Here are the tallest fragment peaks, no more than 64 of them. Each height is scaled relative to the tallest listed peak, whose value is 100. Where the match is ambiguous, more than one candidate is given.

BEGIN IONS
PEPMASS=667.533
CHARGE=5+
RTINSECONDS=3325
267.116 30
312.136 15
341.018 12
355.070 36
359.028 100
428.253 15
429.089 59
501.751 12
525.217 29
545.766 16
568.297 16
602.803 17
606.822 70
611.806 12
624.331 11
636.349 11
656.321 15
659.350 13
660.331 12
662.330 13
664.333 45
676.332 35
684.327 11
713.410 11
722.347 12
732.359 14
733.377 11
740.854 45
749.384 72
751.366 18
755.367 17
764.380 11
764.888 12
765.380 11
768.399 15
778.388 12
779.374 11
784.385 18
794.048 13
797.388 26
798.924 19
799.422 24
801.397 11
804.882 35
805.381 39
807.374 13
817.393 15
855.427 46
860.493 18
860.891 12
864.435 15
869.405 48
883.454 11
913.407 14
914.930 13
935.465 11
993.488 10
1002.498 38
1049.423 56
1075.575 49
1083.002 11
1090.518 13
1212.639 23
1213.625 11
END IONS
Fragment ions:
768.399 → y6
855.427 → y7
1002.498 → y8
501.751 → y8^2
1212.639 → y10
606.822 → y10^2
664.333 → y11^2
749.384 → y13^2
798.924 → y14^2
660.331 → b6
797.388 → b7
568.297 → b10^2
611.806 → b11^2
676.332 → b12^2
740.854 → b13^2
804.882 → b14^2
869.405 → b15^2
751.366 → y6-NH3
779.374 → b7-H2O
602.803 → b11-H2O^2
860.891 → b15-NH3^2
799.422 → y14^2 iso1
805.381 → b14^2 iso1
Call: SVSETRHPLQSEEQEVGIDPLFSYSNKTR 0.99
Mods: none; Calculated mass: 3332.6273 Da; Explained intensity: 46%; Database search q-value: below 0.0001; Measured neutral mass: 3332.629 Da

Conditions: Sample species: Mus musculus. Sample conditions: strain: NRAS-mutated mouse melanoma cells; material: cultured melanoma cells; medium: HAM F-12 with 10% fetal bovine serum; extract: anti-ARAF immunoprecipitation, on-bead tryptic digest. The digest was prepared with trypsin. MS2 spectra: HCD, acquired on Q Exactive HF-X.